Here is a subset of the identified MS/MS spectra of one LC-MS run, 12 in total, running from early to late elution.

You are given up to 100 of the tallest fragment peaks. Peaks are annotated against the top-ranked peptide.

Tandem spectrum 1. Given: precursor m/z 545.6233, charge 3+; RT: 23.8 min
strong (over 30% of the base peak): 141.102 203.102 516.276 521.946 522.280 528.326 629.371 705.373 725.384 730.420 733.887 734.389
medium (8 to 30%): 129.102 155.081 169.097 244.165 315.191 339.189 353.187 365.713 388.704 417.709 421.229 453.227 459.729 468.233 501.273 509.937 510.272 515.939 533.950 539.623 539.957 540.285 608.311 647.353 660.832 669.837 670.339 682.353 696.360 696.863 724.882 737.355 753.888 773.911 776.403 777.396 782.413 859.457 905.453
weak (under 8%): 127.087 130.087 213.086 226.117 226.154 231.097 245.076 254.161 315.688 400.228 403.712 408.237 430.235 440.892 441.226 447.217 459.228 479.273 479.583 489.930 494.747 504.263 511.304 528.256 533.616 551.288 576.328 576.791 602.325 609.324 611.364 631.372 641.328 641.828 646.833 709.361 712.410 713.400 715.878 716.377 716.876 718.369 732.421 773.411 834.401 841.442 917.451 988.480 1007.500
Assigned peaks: y2 +PK = 244.165, y5 +GRA = 528.326, y6 +T = 629.371, y6(2+) = 315.191, y7 +T = 730.420, y7(2+) = 365.713, y8 +E = 859.457, y8(2+) = 430.235, y9(2+) +E = 494.747, y13(2+) = 705.373, y14(2+) +G = 733.887, y15(2+) +P = 782.413, y15(3+) = 521.946, b2 +AP = 169.097, b3 +G = 226.117, b5 +PR = 479.273, b6 +P = 576.328, b7 +A = 647.353, b8 +E = 776.403, b8(2+) = 388.704, b9 +E = 905.453, b9(2+) = 453.227, b13(2+) = 660.832, b14(2+) +A = 696.360, y1-18 = 129.102, y1-17 = 130.087, y2-18 = 226.154, y5-17 = 511.304, y6-18 = 611.364, y7-18 = 712.410, y7-17 = 713.400, y8-18 = 841.442, y8-18(2+) = 421.229, y13-17(2+) = 696.863, y14-18(2+) = 724.882, y14-17(2+) = 725.384, y15-18(2+) = 773.411, y15-17(2+) = 773.911, b10-18 = 988.480, a2 = 141.102, parent-18(3+) = 539.623, parent-17(3+) = 539.957, int(PG-28) = 127.087, int(PG) = 155.081, int(TT) = 203.102, int(ET-18) = 213.086, int(ET) = 231.097, int(PR) = 254.161, int(PGPR) = 408.237, int(PRPAE) = 551.288, y15(3+) iso1 = 522.280, y14(2+) iso1 = 734.389
Assignment: APGPRPAEETTGRAPK
Certainty: high
Modified residues: none
Molecular formula: C69H115N23O23
Monoisotopic mass: 1633.8536 Da
Precursor neutral mass: 1633.848 Da
Residues the ladder does not order: P4-R5, G12-R13, P15-K16

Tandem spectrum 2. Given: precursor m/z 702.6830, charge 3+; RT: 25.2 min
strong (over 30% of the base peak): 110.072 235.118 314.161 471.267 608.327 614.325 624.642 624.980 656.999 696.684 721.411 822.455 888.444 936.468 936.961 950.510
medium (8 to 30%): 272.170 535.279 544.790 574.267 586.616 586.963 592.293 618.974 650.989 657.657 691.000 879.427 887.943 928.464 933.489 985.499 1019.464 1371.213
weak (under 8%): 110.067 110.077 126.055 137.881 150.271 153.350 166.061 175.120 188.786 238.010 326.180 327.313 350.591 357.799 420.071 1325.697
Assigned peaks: y1 +R = 175.120, y2 +P = 272.170, y4 +AQ = 471.267, y5 +H = 608.327, y6 +L = 721.411, y7 +T = 822.455, y8 +Q = 950.510, y15(2+) = 887.943, y15(3+) = 592.293, y16(2+) +P = 936.468, y16(3+) = 624.642, y17(3+) +P = 656.999, b2 +HP = 235.118, b9 = 1019.464, y8-17 = 933.489, y9-18(2+) = 535.279, y15-17(2+) = 879.427, b3-18 = 314.161, parent-18(3+) = 696.684, imm. H = 110.072, y16(3+) iso1 = 624.980, y15(2+) iso1 = 888.444
Assignment: HPPPNQANYHQTLHAQPR
Certainty: high
Modified residues: none
Molecular formula: C92H136N32O26
Monoisotopic mass: 2105.0304 Da
Precursor neutral mass: 2105.027 Da
Residues the ladder does not order: P4-Y9, A15-Q16

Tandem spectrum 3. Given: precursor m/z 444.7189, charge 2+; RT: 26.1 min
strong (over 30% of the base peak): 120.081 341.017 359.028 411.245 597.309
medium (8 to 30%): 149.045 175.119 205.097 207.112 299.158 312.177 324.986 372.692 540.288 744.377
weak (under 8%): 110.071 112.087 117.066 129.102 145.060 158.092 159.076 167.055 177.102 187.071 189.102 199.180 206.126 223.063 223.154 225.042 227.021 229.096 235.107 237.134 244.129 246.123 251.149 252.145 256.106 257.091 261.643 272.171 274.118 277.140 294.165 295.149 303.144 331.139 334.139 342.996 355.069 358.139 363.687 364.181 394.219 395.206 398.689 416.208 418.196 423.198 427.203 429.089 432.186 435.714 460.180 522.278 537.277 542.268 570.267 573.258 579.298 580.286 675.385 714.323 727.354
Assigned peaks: y1 +R = 175.119, y2 +H = 312.177, y3 +V = 411.245, y4 +E = 540.288, y5 +G = 597.309, y5(2+) = 299.158, y6 +F = 744.377, y6(2+) = 372.692, y7(2+) +S = 416.208, b2 +GS = 145.060, b7 = 714.323, y1-17 = 158.092, y2-18 = 294.165, y2-17 = 295.149, y3-17 = 394.219, y4-18 = 522.278, y4-18(2+) = 261.643, y5-18 = 579.298, y5-17 = 580.286, y6-17 = 727.354, y6-18(2+) = 363.687, y6-17(2+) = 364.181, b3-18 = 274.118, b4-18 = 331.139, b5-18 = 460.180, a2 = 117.066, parent-18(2+) = 435.714, int(GE-28) = 159.076, int(FG-28) = 177.102, int(GE) = 187.071, int(FG) = 205.097, int(SF-28) = 207.112, int(SF) = 235.107, int(VH) = 237.134, int(FGE) = 334.139, int(GEVH) = 423.198, imm. H = 110.071, imm. R-17 = 112.087, imm. F = 120.081
Assignment: GSFGEVHR
Certainty: high
Modified residues: none
Molecular formula: C38H57N13O12
Monoisotopic mass: 887.4250 Da
Precursor neutral mass: 887.423 Da
Residues the ladder does not order: none

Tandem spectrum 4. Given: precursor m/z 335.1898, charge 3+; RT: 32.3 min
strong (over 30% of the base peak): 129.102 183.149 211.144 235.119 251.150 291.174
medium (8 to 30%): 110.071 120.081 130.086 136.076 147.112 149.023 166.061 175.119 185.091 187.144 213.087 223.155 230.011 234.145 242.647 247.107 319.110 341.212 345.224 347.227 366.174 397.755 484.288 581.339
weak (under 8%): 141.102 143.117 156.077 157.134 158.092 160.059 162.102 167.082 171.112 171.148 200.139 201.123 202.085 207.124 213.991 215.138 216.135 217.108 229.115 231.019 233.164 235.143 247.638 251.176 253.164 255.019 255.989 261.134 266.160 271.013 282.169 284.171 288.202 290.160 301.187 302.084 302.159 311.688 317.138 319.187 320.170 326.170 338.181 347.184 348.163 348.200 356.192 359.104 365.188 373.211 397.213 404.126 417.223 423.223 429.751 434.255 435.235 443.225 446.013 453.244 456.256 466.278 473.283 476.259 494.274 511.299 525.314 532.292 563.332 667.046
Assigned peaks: y1 +K = 147.112, y2 +S = 234.145, y3 +L = 347.227, y4 +H = 484.288, y4(2+) = 242.647, y5 +P = 581.339, y5(2+) = 291.174, y7(2+) +PD = 397.213, b2 +PL = 211.144, b4 +PD = 423.223, y1-18 = 129.102, y1-17 = 130.086, y2-18 = 216.135, y4-18 = 466.278, y5-18 = 563.332, y5-18(2+) = 282.169, a2 = 183.149, int(HLS-18) = 320.170, int(LPD) = 326.170, int(HLS) = 338.181, int(PHL) = 348.200, int(PHLS) = 435.235, imm. H = 110.071
Assignment: PLPDPHLSK
Certainty: high
Modified residues: none
Molecular formula: C46H74N12O13
Monoisotopic mass: 1002.5498 Da
Precursor neutral mass: 1002.548 Da
Residues the ladder does not order: P1-L2, P3-D4

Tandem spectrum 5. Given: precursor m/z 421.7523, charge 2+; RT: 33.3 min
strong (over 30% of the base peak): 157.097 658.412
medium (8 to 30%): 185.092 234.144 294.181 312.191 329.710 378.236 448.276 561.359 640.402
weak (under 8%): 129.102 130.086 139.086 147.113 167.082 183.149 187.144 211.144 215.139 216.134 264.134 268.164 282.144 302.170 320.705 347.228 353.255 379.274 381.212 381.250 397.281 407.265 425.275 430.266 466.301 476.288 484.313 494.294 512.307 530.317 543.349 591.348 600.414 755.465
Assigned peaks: y1 +K = 147.113, y2 +S = 234.144, y3 +L = 347.228, y4 +T = 448.276, y5 +L = 561.359, y6 +P = 658.412, y6(2+) = 329.710, y7 +P = 755.465, y7(2+) = 378.236, b2 +SP = 185.092, b3 +P = 282.144, y1-18 = 129.102, y1-17 = 130.086, y2-18 = 216.134, y4-18 = 430.266, y5-18 = 543.349, y6-18 = 640.402, y6-18(2+) = 320.705, b2-18 = 167.082, b3-18 = 264.134, b6-18 = 591.348, a2 = 157.097, int(PL-28) = 183.149, int(LT-28) = 187.144, int(PL) = 211.144, int(LT) = 215.139, int(PLT-18) = 294.181, int(TLS) = 302.170, int(PLT) = 312.191, int(PLTL) = 425.275, int(PLTLS) = 512.307
Assignment: SPPLTLSK
Certainty: high
Modified residues: none
Molecular formula: C38H67N9O12
Monoisotopic mass: 841.4909 Da
Precursor neutral mass: 841.490 Da
Residues the ladder does not order: none

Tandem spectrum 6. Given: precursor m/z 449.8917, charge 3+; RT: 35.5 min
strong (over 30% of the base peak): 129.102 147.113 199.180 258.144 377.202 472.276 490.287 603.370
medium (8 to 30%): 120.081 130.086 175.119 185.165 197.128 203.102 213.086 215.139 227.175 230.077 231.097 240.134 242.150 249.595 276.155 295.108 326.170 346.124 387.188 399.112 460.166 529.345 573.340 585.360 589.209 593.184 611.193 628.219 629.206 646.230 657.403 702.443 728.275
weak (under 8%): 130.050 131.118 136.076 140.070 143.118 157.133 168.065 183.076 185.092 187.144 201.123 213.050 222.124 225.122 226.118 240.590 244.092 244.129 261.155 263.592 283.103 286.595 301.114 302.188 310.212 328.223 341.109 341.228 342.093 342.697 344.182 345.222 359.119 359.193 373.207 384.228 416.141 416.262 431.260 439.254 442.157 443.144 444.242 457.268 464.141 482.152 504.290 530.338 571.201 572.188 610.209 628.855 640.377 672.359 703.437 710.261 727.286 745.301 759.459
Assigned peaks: y1 +K = 147.113, y2 +E = 276.155, y3 +T = 377.202, y4 +L = 490.287, y5 +L = 603.370, y5(2+) = 302.188, y6 +V = 702.443, y7 +G = 759.459, b2 +TE = 231.097, b3 +D = 346.124, b4 +N = 460.166, b5 +E = 589.209, b6 +G = 646.230, b7 +V = 745.301, y1-18 = 129.102, y1-17 = 130.086, y2-18 = 258.144, y3-18 = 359.193, y4-18 = 472.276, y5-18 = 585.360, b2-18 = 213.086, b4-18 = 442.157, b4-17 = 443.144, b5-18 = 571.201, b5-17 = 572.188, b6-18 = 628.219, b6-17 = 629.206, b7-18 = 727.286, b7-17 = 728.275, a2 = 203.102, int(LT-28) = 187.144, int(LT-18) = 197.128, int(LL-28) = 199.180, int(LT) = 215.139, int(LL) = 227.175, int(DN) = 230.077, int(NE) = 244.092, int(NEG-18) = 283.103, int(NEG) = 301.114, int(LLT-18) = 310.212, int(LTE-18) = 326.170, int(LLT) = 328.223, int(EDN-18) = 341.109, int(LTE) = 344.182, int(EDN) = 359.119, int(DNEG) = 416.141, int(LLTE) = 457.268
Assignment: TEDNEGVLLTEK
Certainty: high
Modified residues: none
Molecular formula: C56H94N14O24
Monoisotopic mass: 1346.6565 Da
Precursor neutral mass: 1346.653 Da
Residues the ladder does not order: T1-E2

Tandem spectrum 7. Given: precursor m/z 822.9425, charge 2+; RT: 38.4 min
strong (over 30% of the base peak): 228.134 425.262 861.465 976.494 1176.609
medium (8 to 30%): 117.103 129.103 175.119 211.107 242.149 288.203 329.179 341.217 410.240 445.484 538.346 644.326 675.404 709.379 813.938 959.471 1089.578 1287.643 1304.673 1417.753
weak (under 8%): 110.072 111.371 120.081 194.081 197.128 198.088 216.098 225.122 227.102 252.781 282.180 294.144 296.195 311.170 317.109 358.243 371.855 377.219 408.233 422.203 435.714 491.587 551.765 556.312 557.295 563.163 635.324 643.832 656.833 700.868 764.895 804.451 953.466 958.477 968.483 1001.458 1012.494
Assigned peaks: y1 +R = 175.119, y2 +I = 288.203, y3 +H = 425.262, y4 +L = 538.346, y5 +H = 675.404, y6 +E = 804.451, y7 +G = 861.465, y8 +N(+0.98) = 976.494, y9 +L = 1089.578, y10 +S = 1176.609, y11 +Q = 1304.673, y12 +I = 1417.753, y12(2+) = 709.379, b2 +VQ = 228.134, b3 +I = 341.217, b5 +QS = 556.312, y3-17 = 408.233, y8-18 = 958.477, y8-17 = 959.471, y11-17 = 1287.643, y11-18(2+) = 643.832, y11-17(2+) = 644.326, y12-17(2+) = 700.868, y13-17(2+) = 764.895, b2-17 = 211.107, parent-18(2+) = 813.938, int(QS-18) = 198.088, int(QS) = 216.098, int(QI) = 242.149, int(IQS-18) = 311.170, int(IQS) = 329.179, imm. H = 110.072
Assignment: VQIQSLN(+0.98)GEHLHIR
Certainty: high
Modified residues: deamidation on N7
Molecular formula: C71H117N23O22
Monoisotopic mass: 1643.8744 Da
Precursor neutral mass: 1643.870 Da
Residues the ladder does not order: V1-Q2

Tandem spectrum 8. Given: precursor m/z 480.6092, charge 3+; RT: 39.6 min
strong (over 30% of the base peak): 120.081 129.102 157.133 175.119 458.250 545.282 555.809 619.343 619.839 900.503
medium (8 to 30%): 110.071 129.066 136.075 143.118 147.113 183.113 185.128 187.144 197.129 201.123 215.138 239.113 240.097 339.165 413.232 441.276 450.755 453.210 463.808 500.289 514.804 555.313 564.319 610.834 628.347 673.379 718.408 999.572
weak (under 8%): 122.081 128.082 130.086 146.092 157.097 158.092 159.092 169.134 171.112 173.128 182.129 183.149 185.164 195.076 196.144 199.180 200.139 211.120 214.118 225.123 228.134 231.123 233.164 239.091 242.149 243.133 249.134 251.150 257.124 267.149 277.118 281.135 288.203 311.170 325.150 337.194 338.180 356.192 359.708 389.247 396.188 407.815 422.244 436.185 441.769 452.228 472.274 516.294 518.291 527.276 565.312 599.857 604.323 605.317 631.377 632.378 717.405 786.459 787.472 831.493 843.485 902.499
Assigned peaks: y1 +R = 175.119, y3 +PW = 458.250, y4 +S = 545.282, y5 +K = 673.379, y5(2+) = 337.194, y6 +L = 786.459, y7 +G = 843.485, y7(2+) = 422.244, y8 +G = 900.503, y8(2+) = 450.755, y9 +V = 999.572, y9(2+) = 500.289, y10(2+) +Q = 564.319, y11(2+) +Q = 628.347, b2 +AL = 185.128, y1-17 = 158.092, y4-18 = 527.276, y10-18(2+) = 555.313, y10-17(2+) = 555.809, y11-18(2+) = 619.343, y11-17(2+) = 619.839, a2 = 157.133, int(VG-28) = 129.102, int(GL-28) = 143.118, int(VG) = 157.097, int(GL) = 171.112, int(QV-28) = 200.139, int(VGG) = 214.118, int(QV) = 228.134, int(LQ) = 242.149, int(QQ) = 257.124, int(QQV) = 356.192, imm. W = 159.092
Assignment: ALQQVGGLKSPWR
Certainty: high
Modified residues: none
Molecular formula: C65H106N20O17
Monoisotopic mass: 1438.8045 Da
Precursor neutral mass: 1438.806 Da
Residues the ladder does not order: A1-L2, P11-W12

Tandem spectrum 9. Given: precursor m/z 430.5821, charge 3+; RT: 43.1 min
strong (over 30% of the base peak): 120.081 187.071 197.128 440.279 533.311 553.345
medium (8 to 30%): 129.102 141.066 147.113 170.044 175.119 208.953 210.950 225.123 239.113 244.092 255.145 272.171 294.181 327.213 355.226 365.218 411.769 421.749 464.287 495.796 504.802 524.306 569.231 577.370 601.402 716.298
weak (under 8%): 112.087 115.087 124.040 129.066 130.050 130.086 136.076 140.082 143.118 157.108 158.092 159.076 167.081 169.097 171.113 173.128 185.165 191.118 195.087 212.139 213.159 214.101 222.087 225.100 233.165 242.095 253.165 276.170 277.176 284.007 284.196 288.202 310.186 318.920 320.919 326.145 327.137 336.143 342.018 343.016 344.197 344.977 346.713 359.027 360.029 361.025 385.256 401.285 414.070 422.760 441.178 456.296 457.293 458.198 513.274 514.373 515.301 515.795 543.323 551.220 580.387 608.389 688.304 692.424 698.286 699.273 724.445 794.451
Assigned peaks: y1 +R = 175.119, y2 +P = 272.171, y3 +L = 385.256, y4 +A = 456.296, y5 +P = 553.345, y5(2+) = 277.176, y6(2+) +R = 355.226, y7(2+) +L = 411.769, y8(2+) +G = 440.279, y9(2+) +E = 504.802, y10(2+) +G = 533.311, b2 +(-17.03)-QL = 225.123, y1-18 = 157.108, y1-17 = 158.092, y2-17 = 255.145, y6-17 = 692.424, y6-17(2+) = 346.713, y9-18(2+) = 495.796, y10-18(2+) = 524.306, a2 = 197.128, int(LG-28) = 143.118, int(GE-28) = 159.076, int(PA) = 169.097, int(LG) = 171.113, int(GE) = 187.071, int(GEG) = 244.092, int(GLR) = 327.213, imm. R-17 = 112.087
Assignment: (-17.03)-QLGEGLRPALPR
Certainty: high
Modified residues: cyclisation to pyroglutamate on the N-terminus
Molecular formula: C57H96N18O16
Monoisotopic mass: 1288.7252 Da
Precursor neutral mass: 1288.724 Da
Residues the ladder does not order: Q1-L2

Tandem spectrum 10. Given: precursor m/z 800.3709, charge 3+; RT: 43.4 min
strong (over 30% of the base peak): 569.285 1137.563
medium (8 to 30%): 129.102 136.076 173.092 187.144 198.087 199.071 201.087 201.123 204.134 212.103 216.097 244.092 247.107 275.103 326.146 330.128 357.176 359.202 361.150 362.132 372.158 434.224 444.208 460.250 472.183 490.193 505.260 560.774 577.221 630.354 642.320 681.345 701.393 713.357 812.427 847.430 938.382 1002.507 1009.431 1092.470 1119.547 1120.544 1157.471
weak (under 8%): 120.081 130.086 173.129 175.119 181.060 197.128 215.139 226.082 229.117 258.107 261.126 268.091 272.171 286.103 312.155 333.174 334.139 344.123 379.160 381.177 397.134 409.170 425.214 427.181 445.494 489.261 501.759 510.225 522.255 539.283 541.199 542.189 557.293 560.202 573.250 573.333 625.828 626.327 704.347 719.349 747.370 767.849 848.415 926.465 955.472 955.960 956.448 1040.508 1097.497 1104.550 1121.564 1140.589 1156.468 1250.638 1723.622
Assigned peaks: y2 +GK = 204.134, y3 +E = 333.174, y4 +T = 434.224, y5 +A = 505.260, y6 +H = 642.320, y7 +A = 713.357, y7(2+) = 357.176, y8 +V = 812.427, y9 +N = 926.465, y10 +N = 1040.508, y11 +P = 1137.563, y11(2+) = 569.285, y12 +I = 1250.638, y12(2+) = 625.828, y14(2+) +DQ = 747.370, y16(2+) +SL = 847.430, y18(2+) +SE = 955.472, b2 +(-17.03)-QY = 275.103, b3 +S = 362.132, b4 +Q = 490.193, b5 +S = 577.221, y1-18 = 129.102, y1-17 = 130.086, y11-18 = 1119.547, y11-17 = 1120.544, y11-17(2+) = 560.774, y13-17(2+) = 681.345, b3-18 = 344.123, b4-18 = 472.183, b5-17 = 560.202, a2 = 247.107, a3 = 334.139, int(AT) = 173.092, int(SL-28) = 173.129, int(SQ-18) = 198.087, int(SL) = 201.123, int(PN) = 212.103, int(SQ) = 216.097, int(LD) = 229.117, int(DQ) = 244.092, int(PNN) = 326.146, int(YSQ-18) = 361.150, int(YSQ) = 379.160, int(PNNV) = 425.214, int(SLDQ) = 444.208, imm. Y = 136.076
Assignment: (-17.03)-QYSQSESLDQIPNNVAHATEGK
Certainty: high
Modified residues: cyclisation to pyroglutamate on the N-terminus
Molecular formula: C101H155N29O39
Monoisotopic mass: 2398.1037 Da
Precursor neutral mass: 2398.091 Da
Residues the ladder does not order: Q1-Y2, S7-L8, D9-Q10, G21-K22

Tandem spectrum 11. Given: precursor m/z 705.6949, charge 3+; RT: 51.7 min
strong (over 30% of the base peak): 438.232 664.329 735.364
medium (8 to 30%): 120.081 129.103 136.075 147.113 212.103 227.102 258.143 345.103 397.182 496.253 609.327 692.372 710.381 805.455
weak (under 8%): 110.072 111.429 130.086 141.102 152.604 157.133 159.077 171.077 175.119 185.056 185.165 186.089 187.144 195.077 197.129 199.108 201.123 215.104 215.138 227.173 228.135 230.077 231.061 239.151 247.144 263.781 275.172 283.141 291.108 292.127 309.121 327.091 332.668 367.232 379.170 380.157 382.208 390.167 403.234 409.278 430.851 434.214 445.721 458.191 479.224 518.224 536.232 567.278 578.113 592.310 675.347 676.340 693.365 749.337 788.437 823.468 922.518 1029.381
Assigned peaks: y1 +K = 147.113, y2 +Q = 275.172, y3 +Y = 438.232, y4 +E = 567.278, y5 +P = 664.329, y5(2+) = 332.668, y6 +A = 735.364, b2 +NP = 212.103, b4 +NA = 397.182, b5 +V = 496.253, b6 +L = 609.327, b7 +T = 710.381, b8 +L = 823.468, b9 +V = 922.518, y1-18 = 129.103, y1-17 = 130.086, y2-17 = 258.143, b2-17 = 195.077, b3-17 = 309.121, b4-18 = 379.170, b4-17 = 380.157, b5-17 = 479.224, b6-17 = 592.310, b7-18 = 692.372, b7-17 = 693.365, b8-18 = 805.455, int(NA) = 186.089, int(LT-28) = 187.144, int(LT-18) = 197.129, int(PE-28) = 199.108, int(VD) = 215.104, int(LT) = 215.138, int(PE) = 227.102, int(NL) = 228.135, int(DN) = 230.077, int(DD) = 231.061, int(PNA) = 283.141, int(YQ) = 292.127, int(DDN) = 345.103, int(PNAV) = 382.208, int(PEY) = 390.167, int(DDNL) = 458.191, int(PEYQ) = 518.224, imm. Y = 136.075
Assignment: NPNAVLTLVDDNLAPEYQK at M+1
Certainty: fairly high
Modified residues: none
Molecular formula: C93H148N24O32
Monoisotopic mass: 2113.0691 Da
Precursor neutral mass: 2114.063 Da (M+1 peak)
Residues the ladder does not order: N1-P2, N3-A4, D10-L13

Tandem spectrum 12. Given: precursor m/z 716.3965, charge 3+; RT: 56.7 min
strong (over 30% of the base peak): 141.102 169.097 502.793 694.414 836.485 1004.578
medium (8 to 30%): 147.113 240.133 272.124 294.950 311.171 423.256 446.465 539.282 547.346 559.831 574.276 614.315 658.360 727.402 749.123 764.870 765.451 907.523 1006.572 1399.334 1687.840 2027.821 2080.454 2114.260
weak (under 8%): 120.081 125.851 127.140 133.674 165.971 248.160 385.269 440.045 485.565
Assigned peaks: y1 +K = 147.113, y2 +T = 248.160, y5 +SLV = 547.346, y6 +F = 694.414, y7 +A = 765.451, y8 +A = 836.485, y9 +A = 907.523, y10 +P = 1004.578, y10(2+) = 502.793, b3 +VGD = 272.124, b7 = 614.315, b8 +I = 727.402, b6-18 = 539.282, int(PA-28) = 141.102, int(PA) = 169.097, int(PAA) = 240.133, int(PAAA) = 311.171, imm. F = 120.081
Assignment: VGDIATGISSQIPAAAFSLVTK at M+1
Certainty: fairly high
Modified residues: none
Molecular formula: C96H160N24O31
Monoisotopic mass: 2145.1681 Da
Precursor neutral mass: 2146.168 Da (M+1 peak)
Residues the ladder does not order: V1-D3, I4-G7, S9-I12, S18-V20

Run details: The specimen is from Homo sapiens. Digestion: trypsin. Fragmentation was carried out by HCD.